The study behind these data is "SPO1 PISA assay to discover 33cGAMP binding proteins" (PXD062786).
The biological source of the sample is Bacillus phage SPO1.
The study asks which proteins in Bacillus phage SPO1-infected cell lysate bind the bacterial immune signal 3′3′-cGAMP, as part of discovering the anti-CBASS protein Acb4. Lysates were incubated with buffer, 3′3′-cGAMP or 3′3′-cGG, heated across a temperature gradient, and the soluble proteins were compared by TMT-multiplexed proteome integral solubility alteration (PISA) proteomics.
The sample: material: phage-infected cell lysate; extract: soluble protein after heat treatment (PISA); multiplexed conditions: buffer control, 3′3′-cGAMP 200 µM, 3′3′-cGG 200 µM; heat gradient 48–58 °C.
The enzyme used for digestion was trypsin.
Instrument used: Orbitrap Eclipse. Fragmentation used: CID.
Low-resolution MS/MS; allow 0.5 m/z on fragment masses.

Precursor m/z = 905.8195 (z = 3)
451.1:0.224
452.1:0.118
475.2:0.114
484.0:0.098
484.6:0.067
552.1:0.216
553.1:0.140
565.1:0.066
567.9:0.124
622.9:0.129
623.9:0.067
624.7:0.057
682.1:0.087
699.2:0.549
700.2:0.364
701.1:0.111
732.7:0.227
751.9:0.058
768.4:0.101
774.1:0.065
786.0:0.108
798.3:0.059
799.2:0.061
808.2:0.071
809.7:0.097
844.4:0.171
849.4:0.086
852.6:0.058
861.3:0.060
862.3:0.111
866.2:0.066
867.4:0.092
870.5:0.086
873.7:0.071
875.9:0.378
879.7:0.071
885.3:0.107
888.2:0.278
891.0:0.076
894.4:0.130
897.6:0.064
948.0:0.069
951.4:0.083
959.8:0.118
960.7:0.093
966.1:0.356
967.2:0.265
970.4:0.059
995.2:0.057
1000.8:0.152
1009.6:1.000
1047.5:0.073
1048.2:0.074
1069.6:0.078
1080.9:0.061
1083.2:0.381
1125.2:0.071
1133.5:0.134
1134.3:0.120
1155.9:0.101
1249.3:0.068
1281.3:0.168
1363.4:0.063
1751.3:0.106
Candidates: {"[TMTpro]-GLPAEQYALDTGNDPAVFTK[TMTpro]": "strong"}
Modified residues: a TMTpro tag on the N-terminus and a TMTpro tag on K20
Theoretical neutral mass: 2714.4412 Da
Precursor mass error: -1.7 ppm
Bond coverage: 7 of 19
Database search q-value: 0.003
Precursor neutral mass: 2714.437 Da
Termini: one end was not made by the enzyme
Stretches of unproven order: G1-L2, P3-T11, G12-D14, P15-A16
Fragment ions: 451.1 -> y1, 475.2 -> b2, 552.1 -> y2, 682.1 -> b10(2+) or y3-NH3, 699.2 -> y3, 732.7 -> b11(2+), 751.9 -> b12-H2O(2+), 798.3 -> y4, 866.2 -> b14-H2O(2+), 875.9 -> b14(2+), 959.8 -> b16(2+), 966.1 -> y6, 967.2 -> y6 isotope, 1133.5 -> b19(2+)